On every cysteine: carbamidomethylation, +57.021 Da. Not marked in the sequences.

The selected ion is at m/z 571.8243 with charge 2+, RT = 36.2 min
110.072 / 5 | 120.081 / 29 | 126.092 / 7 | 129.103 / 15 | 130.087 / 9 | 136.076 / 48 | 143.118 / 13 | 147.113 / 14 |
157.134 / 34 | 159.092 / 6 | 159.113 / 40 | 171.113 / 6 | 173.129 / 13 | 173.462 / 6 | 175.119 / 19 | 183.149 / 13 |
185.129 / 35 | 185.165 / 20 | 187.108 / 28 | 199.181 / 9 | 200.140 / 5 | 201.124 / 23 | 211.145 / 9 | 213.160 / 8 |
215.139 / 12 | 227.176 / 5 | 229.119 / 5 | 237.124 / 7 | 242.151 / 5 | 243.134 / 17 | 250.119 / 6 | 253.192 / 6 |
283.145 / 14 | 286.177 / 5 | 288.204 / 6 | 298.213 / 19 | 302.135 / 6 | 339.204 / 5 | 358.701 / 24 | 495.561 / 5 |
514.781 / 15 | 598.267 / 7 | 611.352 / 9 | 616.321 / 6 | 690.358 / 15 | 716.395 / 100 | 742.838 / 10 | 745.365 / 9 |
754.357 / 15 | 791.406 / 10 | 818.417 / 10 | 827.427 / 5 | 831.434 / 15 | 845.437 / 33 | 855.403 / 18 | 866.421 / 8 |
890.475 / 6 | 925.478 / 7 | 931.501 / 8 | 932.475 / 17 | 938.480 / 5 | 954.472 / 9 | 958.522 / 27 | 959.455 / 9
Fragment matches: y1 +R 175.119; y2 +L 288.204; y6 716.395; y6++ 358.701; y7 +E 845.437; y8 +L 958.522; b2 +AL 185.129; b3 +L 298.213; y7-H2O 827.427; a2 157.134
Best match: ALLEPTETLR
Conf.: near certain
Modifications: none
Precursor mass error: -0.2 ppm
Intensity explained: 32%
Bonds covered: 5 of 9
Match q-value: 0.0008
Likely also present: SVVTGVEM[Oxidation]FR [z=2] - b2 187.108; b3 286.177; y4 598.267; y6 754.357; y7 855.403; y8 954.472

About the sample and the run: Recorded for this sample: organism: mouse gut microbiome with Escherichia coli spike-in; material: feces peptides spiked with E. coli peptides; treatment: 13C-labeled E. coli peptide spike-in; dose: 2 atom% 13C. Digested with trypsin. Fragmentation was carried out by HCD, with Orbitrap Fusion as the instrument.